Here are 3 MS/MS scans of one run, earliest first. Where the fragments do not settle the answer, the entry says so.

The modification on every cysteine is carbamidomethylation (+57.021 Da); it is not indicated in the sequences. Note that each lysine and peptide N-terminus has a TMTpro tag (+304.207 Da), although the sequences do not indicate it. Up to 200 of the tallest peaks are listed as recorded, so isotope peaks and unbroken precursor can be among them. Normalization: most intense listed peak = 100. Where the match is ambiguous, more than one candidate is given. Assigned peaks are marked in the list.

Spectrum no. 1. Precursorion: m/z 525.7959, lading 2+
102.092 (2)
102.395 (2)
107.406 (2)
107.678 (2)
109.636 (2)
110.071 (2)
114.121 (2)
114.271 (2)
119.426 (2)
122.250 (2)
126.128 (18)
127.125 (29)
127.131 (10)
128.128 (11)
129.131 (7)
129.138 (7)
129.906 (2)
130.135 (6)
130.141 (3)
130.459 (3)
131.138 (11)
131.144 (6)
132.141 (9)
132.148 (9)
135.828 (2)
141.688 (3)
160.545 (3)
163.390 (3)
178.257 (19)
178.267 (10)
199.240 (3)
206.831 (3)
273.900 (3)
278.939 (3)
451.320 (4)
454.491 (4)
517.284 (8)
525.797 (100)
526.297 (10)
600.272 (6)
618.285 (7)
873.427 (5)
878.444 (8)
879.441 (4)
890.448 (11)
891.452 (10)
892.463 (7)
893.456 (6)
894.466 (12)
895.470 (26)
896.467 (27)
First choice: unidentified

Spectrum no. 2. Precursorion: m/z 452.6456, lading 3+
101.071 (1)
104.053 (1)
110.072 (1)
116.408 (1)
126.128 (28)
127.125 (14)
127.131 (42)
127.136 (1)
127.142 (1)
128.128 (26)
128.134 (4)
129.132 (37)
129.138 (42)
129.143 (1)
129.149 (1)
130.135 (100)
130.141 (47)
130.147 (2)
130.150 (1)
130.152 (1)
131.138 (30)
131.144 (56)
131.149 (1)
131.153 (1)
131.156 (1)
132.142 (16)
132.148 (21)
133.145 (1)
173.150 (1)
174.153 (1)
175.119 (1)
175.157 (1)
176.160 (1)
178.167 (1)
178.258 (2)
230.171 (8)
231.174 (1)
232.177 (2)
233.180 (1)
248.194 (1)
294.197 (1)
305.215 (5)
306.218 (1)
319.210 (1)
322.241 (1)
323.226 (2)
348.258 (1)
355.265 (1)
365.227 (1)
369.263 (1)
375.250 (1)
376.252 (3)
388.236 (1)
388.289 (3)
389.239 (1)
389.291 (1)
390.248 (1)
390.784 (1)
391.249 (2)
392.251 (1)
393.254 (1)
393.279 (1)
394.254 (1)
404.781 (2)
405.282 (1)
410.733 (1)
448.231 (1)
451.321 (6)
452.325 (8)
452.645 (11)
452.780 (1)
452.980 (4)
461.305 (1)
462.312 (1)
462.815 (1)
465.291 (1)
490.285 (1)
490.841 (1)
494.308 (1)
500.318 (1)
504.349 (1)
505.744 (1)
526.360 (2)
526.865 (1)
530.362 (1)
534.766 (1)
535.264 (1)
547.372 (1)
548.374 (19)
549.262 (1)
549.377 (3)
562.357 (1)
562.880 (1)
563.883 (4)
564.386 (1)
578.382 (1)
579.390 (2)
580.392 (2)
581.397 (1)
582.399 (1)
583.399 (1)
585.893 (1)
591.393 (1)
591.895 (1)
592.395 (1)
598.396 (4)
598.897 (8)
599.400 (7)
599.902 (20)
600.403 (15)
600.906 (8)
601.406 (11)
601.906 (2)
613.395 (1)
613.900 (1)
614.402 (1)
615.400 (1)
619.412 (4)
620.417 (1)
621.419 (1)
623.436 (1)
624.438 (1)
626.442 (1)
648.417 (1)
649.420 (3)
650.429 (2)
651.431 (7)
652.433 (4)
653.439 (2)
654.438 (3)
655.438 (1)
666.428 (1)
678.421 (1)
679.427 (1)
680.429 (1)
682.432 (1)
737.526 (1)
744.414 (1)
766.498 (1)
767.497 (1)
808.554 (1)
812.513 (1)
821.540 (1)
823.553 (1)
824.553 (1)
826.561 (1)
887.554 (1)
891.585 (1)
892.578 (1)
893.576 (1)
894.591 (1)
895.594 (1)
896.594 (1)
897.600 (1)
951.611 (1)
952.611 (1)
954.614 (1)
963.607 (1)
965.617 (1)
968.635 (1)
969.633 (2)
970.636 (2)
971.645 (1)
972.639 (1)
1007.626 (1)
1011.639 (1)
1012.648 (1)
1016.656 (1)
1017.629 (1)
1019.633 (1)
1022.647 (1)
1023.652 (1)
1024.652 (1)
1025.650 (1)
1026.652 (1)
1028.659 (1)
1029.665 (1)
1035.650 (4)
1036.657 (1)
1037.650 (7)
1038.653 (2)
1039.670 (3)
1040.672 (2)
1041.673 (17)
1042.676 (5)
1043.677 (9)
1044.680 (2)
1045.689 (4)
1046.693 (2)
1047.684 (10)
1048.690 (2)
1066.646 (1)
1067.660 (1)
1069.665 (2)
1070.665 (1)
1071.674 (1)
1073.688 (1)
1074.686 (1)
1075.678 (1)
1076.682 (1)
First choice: no confident match

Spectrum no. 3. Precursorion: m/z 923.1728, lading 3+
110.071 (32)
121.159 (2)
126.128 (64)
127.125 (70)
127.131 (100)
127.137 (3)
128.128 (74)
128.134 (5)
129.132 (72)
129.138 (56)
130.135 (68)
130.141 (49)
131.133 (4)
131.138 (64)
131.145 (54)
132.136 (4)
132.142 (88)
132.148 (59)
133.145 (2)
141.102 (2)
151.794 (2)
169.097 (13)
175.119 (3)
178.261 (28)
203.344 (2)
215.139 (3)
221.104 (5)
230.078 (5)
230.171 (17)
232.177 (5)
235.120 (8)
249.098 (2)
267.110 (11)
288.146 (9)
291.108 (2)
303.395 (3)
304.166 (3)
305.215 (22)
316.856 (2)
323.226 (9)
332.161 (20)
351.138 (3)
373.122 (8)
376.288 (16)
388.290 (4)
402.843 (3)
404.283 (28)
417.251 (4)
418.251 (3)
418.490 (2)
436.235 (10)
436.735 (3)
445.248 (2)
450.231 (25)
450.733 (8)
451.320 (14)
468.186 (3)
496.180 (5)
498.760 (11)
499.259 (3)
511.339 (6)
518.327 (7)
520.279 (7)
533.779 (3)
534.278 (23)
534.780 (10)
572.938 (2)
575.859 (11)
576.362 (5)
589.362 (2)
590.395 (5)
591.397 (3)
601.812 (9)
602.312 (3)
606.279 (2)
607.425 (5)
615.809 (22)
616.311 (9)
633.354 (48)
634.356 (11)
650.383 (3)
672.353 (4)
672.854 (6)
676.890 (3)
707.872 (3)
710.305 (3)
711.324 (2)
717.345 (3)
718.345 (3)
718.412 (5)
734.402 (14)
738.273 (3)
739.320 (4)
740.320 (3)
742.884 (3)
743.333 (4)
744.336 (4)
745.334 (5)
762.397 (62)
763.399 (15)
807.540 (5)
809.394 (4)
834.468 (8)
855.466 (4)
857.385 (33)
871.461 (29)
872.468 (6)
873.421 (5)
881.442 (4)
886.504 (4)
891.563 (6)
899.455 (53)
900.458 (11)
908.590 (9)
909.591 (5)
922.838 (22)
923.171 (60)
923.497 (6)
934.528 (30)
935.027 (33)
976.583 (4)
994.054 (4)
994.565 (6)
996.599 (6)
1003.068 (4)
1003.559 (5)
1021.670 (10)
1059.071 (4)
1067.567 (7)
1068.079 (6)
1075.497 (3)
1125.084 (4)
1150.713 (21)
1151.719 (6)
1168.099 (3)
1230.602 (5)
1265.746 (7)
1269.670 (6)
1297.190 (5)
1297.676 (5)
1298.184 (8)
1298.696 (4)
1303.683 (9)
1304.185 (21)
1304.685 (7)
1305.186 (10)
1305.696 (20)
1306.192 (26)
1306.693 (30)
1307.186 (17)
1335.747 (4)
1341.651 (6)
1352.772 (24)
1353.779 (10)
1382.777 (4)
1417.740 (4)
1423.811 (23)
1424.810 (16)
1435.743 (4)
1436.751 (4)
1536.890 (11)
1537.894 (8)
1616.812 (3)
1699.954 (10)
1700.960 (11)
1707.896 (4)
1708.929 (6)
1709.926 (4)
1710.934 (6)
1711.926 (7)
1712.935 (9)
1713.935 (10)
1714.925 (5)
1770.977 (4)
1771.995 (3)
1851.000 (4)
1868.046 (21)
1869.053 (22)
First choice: unassigned
Seems to contain ions of: VNDEHPAYLASDEITTVRK (3+), giving y1 451.320, b2 518.327, y2 607.425, b3 633.354, b4 762.397, y4 807.540, b5 899.455, y5 908.590, y6 1021.670, y7 1150.713, b8 1230.602, y8 1265.746, y9 1352.772, y10 1423.811, y11 1536.890, y12 1699.954, y14 1868.046

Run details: The sample under study is from Mus musculus. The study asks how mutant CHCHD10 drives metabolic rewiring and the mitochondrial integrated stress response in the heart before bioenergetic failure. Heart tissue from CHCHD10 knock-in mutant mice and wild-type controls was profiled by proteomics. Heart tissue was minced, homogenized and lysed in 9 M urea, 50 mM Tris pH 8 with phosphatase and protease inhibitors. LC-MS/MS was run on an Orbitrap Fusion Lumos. Recorded for this sample: material: heart. The proteins were cleaved with trypsin. For these measurements the instrument was Orbitrap Fusion Lumos and fragmentation was done by HCD.